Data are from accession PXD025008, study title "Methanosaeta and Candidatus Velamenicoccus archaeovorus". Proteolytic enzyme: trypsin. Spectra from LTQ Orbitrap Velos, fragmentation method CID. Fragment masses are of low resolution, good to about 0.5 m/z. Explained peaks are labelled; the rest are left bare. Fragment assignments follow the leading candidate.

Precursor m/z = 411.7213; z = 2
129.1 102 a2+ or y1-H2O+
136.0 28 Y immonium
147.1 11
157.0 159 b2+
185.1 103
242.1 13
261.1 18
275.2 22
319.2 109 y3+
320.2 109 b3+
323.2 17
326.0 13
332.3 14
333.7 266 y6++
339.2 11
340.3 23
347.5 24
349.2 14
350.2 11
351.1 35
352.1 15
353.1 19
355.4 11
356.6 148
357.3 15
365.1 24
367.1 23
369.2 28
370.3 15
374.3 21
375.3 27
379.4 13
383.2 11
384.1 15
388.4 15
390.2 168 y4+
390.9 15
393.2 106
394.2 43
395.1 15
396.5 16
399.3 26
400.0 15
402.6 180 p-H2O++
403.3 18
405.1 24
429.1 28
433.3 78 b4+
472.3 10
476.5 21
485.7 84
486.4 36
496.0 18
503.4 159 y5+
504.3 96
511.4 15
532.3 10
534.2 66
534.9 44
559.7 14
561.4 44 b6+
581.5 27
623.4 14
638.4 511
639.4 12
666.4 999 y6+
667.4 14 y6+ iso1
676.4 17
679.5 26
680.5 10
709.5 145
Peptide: GVYLAGDK (prob. 0.99)
Modifications: none | Calculated mass: 821.4283 Da | Error: -0.3 ppm | Order not fixed by the main ion series: G1-V2, D7-K8